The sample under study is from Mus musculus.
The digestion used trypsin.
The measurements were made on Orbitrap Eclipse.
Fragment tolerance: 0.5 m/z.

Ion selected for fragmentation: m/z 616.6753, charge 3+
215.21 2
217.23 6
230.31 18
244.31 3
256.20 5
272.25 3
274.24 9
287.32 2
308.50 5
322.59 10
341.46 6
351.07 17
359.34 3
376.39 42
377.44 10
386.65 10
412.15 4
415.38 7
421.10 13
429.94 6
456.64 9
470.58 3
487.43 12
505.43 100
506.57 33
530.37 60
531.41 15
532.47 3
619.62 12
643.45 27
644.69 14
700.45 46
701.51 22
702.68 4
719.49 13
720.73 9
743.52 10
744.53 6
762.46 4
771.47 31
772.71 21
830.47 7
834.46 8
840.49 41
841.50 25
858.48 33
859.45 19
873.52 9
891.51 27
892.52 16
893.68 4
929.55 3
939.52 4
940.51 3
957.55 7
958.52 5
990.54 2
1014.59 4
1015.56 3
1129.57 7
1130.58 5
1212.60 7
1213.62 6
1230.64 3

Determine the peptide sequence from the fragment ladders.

A neutral mass of 1847.004 Da follows from the precursor at m/z 616.6753 with charge 3+.

y series, read from the C-terminus, starting from water plus a proton (19.018):
y1 376.39: +357.37 = K(+229.16)
y2 505.43: +129.04 = E
y4 719.49: +214.06 = perhaps D + V, or L/I + T (order unknown)
y5 834.46: +114.97 = D
y6 891.51: +57.05 = G
y7 990.54: +99.03 = V
From the last y ion up to MH+: 857.47 = a stretch that the mass alone does not identify

Beginning at a proton (1.007), read the b ions from the N-terminus:
b1 287.32: +286.31 = G with the terminal +229.16
b2 415.38: +128.06 = Q
b3 530.37: +114.99 = D
b4 643.45: +113.08 = L/I
b5 700.45: +57.00 = G
b6 771.47: +71.02 = A
b7 858.48: +87.01 = S
b8 957.55: +99.07 = V
b9 1014.59: +57.04 = G
b10 1129.57: +114.98 = D
b11 1230.64: +101.07 = T
(MH+ - H2O) less the final b ion: 599.36 = a stretch that the mass alone does not identify

Across the two ladders, b 1230.64 to the complement of y 505.43: 112.95 = L/I

So the match is [TMT6plex]-GQDLGASVGDTIEK[TMT6plex], and its mass works out to 1847.004 Da. The steps do not tell L from I, so the letters chosen there are not shown by the ladders.

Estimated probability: 99%
Interpreted peaks: 376.39 y1; 505.43 y2; 719.49 y4; 834.46 y5; 891.51 y6; 990.54 y7; 287.32 b1; 415.38 b2; 530.37 b3; 643.45 b4; 700.45 b5; 771.47 b6; 858.48 b7; 429.94 b7++; 957.55 b8; 1014.59 b9; 1129.57 b10; 1230.64 b11; 359.34 y1-NH3; 873.52 y6-H2O; 840.49 b7-H2O; 743.52 a6; 377.44 y1 isotope; 506.57 y2 isotope; 531.41 b3 isotope; 841.50 b7-H2O isotope; 859.45 b7 isotope; 892.52 y6 isotope; 958.52 b8 isotope; 1015.56 b9 isotope; 1130.58 b10 isotope